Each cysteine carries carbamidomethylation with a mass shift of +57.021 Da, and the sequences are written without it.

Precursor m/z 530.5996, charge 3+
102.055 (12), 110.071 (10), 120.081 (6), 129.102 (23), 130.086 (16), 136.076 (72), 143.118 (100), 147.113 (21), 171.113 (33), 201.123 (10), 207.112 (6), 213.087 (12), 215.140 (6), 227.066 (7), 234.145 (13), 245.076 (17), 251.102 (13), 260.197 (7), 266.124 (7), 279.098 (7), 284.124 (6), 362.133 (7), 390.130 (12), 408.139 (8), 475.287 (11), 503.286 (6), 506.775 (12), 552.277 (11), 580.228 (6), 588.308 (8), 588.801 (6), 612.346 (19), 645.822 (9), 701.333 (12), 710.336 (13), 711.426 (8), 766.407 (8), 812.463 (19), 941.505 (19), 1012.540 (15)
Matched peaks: 102.055 is Imm-E, 110.071 is Imm-H, 129.102 is y1-H2O, 130.086 is y1-NH3, 136.076 is Imm-Y, 143.118 is a2, 147.113 is y1, 171.113 is b2, 201.123 is internal TV, 227.066 is internal ED-H2O, 234.145 is y2, 245.076 is internal ED, 251.102 is internal DY-CO, 266.124 is internal HQ, 279.098 is internal DY, 390.130 is internal EDY-H2O, 408.139 is internal EDY, 475.287 is y4, 506.775 is y9++, 588.308 is y10++, 612.346 is y5, 645.822 is y11++, 701.333 is y12-H2O++, 710.336 is y12++, 812.463 is y7, 941.505 is y8, 1012.540 is y9
Candidate peptides:
#1 AVEDYAETVHQLSK, 99%
Chemical formula: C69H108N18O25; Calculated mass: 1588.7733 Da; Precursor mass error: +2.3 ppm; Share of listed intensity explained: 84%; From protein: Spectrin beta chain, non-erythrocytic 1 (SPTBN1, Q01082); Protein's organism: Homo sapiens; Measured neutral mass: 1588.777 Da; Residues the ladder does not order: A1-V2, T8-V9, Q11-L12

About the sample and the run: The sample was taken from Homo sapiens. Recorded for this sample: method: Q Exactive, LC-MS/MS. MS2 fragmentation method: HCD.